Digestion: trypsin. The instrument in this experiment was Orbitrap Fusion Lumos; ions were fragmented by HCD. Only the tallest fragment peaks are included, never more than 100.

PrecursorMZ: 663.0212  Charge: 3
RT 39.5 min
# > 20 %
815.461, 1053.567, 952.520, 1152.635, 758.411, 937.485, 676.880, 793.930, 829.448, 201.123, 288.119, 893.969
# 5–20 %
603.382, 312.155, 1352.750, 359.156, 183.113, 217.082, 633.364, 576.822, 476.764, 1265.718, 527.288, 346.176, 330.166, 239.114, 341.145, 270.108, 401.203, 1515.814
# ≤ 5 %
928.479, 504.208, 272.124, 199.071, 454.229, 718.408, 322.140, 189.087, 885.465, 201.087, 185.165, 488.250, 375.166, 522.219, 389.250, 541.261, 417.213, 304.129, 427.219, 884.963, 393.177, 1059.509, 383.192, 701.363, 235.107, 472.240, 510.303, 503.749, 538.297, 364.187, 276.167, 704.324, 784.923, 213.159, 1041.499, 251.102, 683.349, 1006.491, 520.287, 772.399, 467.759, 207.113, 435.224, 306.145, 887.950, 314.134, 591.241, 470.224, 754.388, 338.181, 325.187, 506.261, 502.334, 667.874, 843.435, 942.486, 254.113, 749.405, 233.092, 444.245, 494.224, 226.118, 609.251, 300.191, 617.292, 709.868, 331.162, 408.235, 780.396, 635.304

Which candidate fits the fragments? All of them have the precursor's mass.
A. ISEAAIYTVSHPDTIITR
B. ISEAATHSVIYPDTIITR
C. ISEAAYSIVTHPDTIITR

Option C. b and y ion matches: 20 for A, 17 for B and 28 for C.

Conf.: confident
Peak identities: y2 +TR (276.167), y3 +I (389.250), y4 +I (502.334), y5 +T (603.382), y6 +D (718.408), y7 +P (815.461), y7++ (408.235), y8 +H (952.520), y8++ (476.764), y9 +T (1053.567), y9++ (527.288), y10 +V (1152.635), y10++ (576.822), y11 +I (1265.718), y11++ (633.364), y12 +S (1352.750), y12++ (676.880), y13 +Y (1515.814), y13++ (758.411), y14++ +A (793.930), y15++ +A (829.448), y16++ +E (893.969), y17++ +S (937.485), b2 +IS (201.123), b3 +E (330.166), b4 +A (401.203), b5 +A (472.240), b6 +Y (635.304), y8-H2O++ (467.759), y12-H2O++ (667.874), y13-H2O++ (749.405), y14-H2O++ (784.923), y16-H2O++ (884.963), y17-H2O++ (928.479), b2-H2O (183.113), b3-H2O (312.155), b4-H2O (383.192), b5-H2O (454.229), b6-H2O (617.292), b7-H2O (704.324), a5 (444.245), internal-IV-CO (185.165), internal-SE-CO (189.087), internal-SE-H2O (199.071), internal-EA (201.087), internal-AY-CO (207.113), internal-IV (213.159), internal-SE (217.082), internal-YS-H2O (233.092), internal-AY (235.107), internal-TH (239.114), internal-YS (251.102), internal-EAA-H2O (254.113), internal-SEA-H2O (270.108), internal-EAA (272.124), internal-SEA (288.119), internal-SIV (300.191), internal-AYS-H2O (304.129), internal-AAY (306.145), internal-PDT (314.134), internal-AYS (322.140), internal-VTH (338.181), internal-YSI-H2O (346.176), internal-SEAA (359.156), internal-YSI (364.187), internal-AAYS (393.177), internal-PDTI (427.219), internal-AYSI (435.224), y16-H2O++ iso1 (885.465)